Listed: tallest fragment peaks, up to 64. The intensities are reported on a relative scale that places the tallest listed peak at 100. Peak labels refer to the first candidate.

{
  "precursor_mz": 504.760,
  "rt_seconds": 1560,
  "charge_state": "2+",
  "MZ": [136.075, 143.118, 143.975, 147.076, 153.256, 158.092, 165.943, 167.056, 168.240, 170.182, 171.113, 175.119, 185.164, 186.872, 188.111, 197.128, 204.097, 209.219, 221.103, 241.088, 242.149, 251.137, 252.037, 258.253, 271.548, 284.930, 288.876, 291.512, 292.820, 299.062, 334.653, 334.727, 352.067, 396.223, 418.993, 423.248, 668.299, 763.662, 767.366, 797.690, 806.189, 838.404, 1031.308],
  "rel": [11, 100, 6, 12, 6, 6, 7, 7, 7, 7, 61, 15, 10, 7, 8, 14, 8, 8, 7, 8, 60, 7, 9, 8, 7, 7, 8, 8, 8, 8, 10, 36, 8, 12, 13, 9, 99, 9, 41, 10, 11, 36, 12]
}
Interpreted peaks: 175.119 -> y1, 668.299 -> y5, 334.653 -> y5^2+, 767.366 -> y6, 838.404 -> y7, 171.113 -> b2, 242.149 -> b3, 158.092 -> y1-NH3, 143.118 -> a2, 136.075 -> Y immonium
Matches:
- GIAVYENSR: confident, 99%
Formula: C43H69N13O15
Calculated monoisotopic mass: 1007.5036 Da
Matched intensity: 58%
Bonds covered: 4 of 8
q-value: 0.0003
Protein: DUF302 domain-containing protein (THSYN_18240, A0A2K8UAX0)
Organism: Candidatus Thiodictyon
Order not shown by the fragments: G1-I2, Y5-S8

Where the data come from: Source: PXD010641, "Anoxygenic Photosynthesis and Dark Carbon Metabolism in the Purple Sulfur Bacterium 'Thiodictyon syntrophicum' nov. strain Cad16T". Source species: Candidatus Thiodictyon syntrophicum str. Cad16. Sample conditions: strain: Cad16T; genome: GCA_002813775.1; material: cells from in situ dialysis bag culture; medium: autotrophic Pfennig's medium II; setting: Lake Cadagno chemocline, in situ. Proteins were digested with trypsin. The spectra come from Q Exactive, and fragmentation was by HCD.